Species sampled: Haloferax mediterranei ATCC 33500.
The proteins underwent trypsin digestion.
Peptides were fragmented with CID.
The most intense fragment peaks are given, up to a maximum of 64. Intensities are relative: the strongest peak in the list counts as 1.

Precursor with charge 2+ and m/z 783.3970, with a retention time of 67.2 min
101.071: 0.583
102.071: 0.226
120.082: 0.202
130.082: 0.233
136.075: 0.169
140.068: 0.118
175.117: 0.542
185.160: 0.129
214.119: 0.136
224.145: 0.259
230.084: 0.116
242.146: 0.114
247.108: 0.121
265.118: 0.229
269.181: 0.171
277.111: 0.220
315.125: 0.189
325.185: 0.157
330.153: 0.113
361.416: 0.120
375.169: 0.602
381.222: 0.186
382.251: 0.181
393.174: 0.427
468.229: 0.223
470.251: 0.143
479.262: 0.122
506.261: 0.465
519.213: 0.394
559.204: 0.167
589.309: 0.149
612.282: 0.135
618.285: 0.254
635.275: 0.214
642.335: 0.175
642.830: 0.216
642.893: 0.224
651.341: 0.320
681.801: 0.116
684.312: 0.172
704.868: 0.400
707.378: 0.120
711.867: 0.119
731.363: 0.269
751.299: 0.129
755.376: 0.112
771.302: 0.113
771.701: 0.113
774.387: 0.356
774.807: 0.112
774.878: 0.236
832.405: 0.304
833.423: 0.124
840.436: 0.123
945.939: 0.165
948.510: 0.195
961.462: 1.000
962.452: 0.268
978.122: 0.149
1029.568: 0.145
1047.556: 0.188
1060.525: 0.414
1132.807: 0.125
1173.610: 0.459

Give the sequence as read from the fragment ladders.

Precursor at m/z 783.3970 and 2+, hence neutral mass 1564.779 Da.

y series, C-terminal end first, starting from the mass of water plus a proton (19.018):
y1 175.117: +156.099 = R
y(n) 519.213: +344.096 = a gap that this step does not resolve
y(n) 618.285: +99.072 = V
y(n) 731.363: +113.078 = L/I
y(n) 832.405: +101.042 = T
y(n) 961.462: +129.057 = E
y(n) 1060.525: +99.063 = V
y(n) 1173.610: +113.085 = L/I
From the last y ion to the whole peptide (MH+): 392.18 = a gap that this step does not resolve

Stepping through the b ions from the N-terminus, beginning from a proton (1.007):
b2 265.118: +264.111 = possibly T + Y (order not shown)
b3 393.174: +128.056 = Q
b4 506.261: +113.087 = L/I
b(n) 948.510: +442.249 = a gap that this step does not resolve

Putting the steps together: {264.111}QLVETLV{344.096}R. This is not a full sequence. Each L may be isoleucine.

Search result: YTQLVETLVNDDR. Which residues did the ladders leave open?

The gap of 264.111 is YT, calculated 264.111.
The gap of 344.096 is NDD, calculated 344.097.
Calculated mass 1564.773 Da; observed 1564.779 Da.

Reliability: 0.99
Fragment ions:
m/z 175.117: y1
m/z 519.213: y4
m/z 618.285: y5
m/z 731.363: y6
m/z 832.405: y7
m/z 961.462: y8
m/z 1060.525: y9
m/z 1173.610: y10
m/z 651.341: y11^2
m/z 265.118: b2
m/z 393.174: b3
m/z 506.261: b4
m/z 948.510: b8
m/z 1047.556: b9
m/z 642.335: y11-H2O^2
m/z 642.830: y11-NH3^2
m/z 247.108: b2-H2O
m/z 375.169: b3-H2O
m/z 1029.568: b9-H2O
m/z 774.387: p-H2O^2
m/z 774.878: p-NH3^2
m/z 214.119: int. VN
m/z 101.071: Q immonium
m/z 136.075: Y immonium